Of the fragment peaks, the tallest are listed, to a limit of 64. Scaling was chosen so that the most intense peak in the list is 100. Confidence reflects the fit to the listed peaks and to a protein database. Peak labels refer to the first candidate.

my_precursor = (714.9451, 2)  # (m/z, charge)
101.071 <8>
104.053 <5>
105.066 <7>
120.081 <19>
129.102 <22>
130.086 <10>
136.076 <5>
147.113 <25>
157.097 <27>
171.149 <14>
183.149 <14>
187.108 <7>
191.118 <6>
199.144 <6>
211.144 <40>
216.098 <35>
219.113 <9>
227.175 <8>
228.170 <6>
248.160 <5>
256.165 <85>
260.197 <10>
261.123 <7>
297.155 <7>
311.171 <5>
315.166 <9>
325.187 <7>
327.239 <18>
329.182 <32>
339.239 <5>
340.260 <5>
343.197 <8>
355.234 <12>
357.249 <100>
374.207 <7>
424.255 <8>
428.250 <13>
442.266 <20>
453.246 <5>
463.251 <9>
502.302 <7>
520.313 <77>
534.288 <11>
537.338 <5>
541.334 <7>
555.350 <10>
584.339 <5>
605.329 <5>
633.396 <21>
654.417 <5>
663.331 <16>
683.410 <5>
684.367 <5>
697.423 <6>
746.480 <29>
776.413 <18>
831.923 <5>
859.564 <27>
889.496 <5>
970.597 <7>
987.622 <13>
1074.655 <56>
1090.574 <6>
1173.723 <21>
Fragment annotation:
Imm-Q: 101.07
a(2): 129.10
y(1)-17: 130.09
Imm-Y: 136.08
y(1): 147.11
b(2): 157.10
internal VV-28: 171.15
internal PL-28: 183.15
internal VS: 187.11
internal VV: 199.14
internal PL: 211.14
internal SQ: 216.10
internal LL: 227.18
a(3): 228.17
b(3): 256.17
y(2): 260.20
internal YP: 261.12
internal VSQ-18: 297.16
internal SQL-18: 311.17
internal VSQ: 315.17
a(4): 327.24
internal SQL: 329.18
y(3)-18: 339.24
internal LLI: 340.26
internal GVVS: 343.20
b(4): 355.23
y(3): 357.25
internal IYP: 374.21
b(5)-18: 424.26
internal VSQL: 428.25
b(5): 442.27
y(4)-18: 502.30
y(4): 520.31
y(5): 633.40
b(7): 683.41
y(6): 746.48
y(7): 859.56
y(8)-17: 970.60
y(8): 987.62
y(9): 1074.66
y(10): 1173.72
Likeliest peptide: VGVVSQLLIYPLK, very strong
Modified residues: none
Formula: C69H117N15O17
Monoisotopic mass: 1427.8752 Da
Bonds covered: 11 of 12
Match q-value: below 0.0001
Taxon: Dicentrarchus labrax
Neutral mass: 1427.876 Da
Order not shown by the fragments: V1-G2

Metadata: The origin of the sample is Dicentrarchus labrax. Sample conditions: material: liver; time: 85 days of feeding. Enzymatic digestion was performed using trypsin. Spectra from Q Exactive.